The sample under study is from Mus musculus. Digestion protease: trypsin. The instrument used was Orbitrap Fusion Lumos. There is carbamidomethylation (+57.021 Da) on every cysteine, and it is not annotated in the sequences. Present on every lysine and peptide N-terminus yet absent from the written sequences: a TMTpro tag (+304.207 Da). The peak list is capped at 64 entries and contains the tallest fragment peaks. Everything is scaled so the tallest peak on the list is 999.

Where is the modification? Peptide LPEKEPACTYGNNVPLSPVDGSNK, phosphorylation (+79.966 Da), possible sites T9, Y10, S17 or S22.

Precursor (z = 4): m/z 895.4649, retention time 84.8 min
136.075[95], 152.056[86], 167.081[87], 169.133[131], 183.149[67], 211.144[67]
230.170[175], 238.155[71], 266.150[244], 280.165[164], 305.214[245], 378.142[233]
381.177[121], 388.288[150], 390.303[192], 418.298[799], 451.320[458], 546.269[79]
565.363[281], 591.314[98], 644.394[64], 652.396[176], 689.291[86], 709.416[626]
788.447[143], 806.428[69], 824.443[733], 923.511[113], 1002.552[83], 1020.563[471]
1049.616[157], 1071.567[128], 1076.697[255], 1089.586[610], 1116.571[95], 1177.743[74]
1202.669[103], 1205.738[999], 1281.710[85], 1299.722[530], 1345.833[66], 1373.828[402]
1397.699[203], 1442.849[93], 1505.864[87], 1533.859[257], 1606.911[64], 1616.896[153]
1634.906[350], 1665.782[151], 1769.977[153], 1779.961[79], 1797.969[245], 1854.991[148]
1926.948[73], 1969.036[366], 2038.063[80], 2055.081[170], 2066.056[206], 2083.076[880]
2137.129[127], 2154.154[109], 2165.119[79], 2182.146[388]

The modified residue is S17: LPEKEPACTYGNNVPLS(ph)PVDGSNK. On the basis of y4 at 709.416, y5 at 824.443 and y7 at 1020.563, the site that fits is S17, not S22. Take b12 at 1969.036, b13 at 2083.076 and b14 at 2182.146: this evidence fits S17 and not Y10. With the modification on S17 there is a fit to b12 at 1969.036, b13 at 2083.076 and b14 at 2182.146; with it on T9 there is not.

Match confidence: very high
Peak assignments:
y1: 451.320
y2: 565.363
y3: 652.396
y4: 709.416
y5: 824.443
y6: 923.511
y7: 1020.563
y10: 1397.699
b1: 418.298
b3: 644.394
b4: 1076.697
b5: 1205.738
b7: 1373.828
b8: 1533.859
b9: 1634.906
b10: 1797.969
b11: 1854.991
b12: 1969.036
b13: 2083.076
b14: 2182.146
y5-H2O: 806.428
y7-H2O: 1002.552
y8-H3PO4: 1089.586
y9-H3PO4: 1202.669
y10-H3PO4: 1299.722
b9-H2O: 1616.896
b10-H2O: 1779.961
b13-NH3: 2066.056
b14-NH3: 2165.119
a1: 390.303
a5: 1177.743
a7: 1345.833
a8: 1505.864
a9: 1606.911
a10: 1769.977
a13: 2055.081
a14: 2154.154
internal PL-CO: 183.149
internal PL: 211.144
internal PLS(ph): 378.142
internal PLS(ph)PVD: 689.291
internal PEKE: 788.447
immonium Y: 136.075
tag ion: 305.214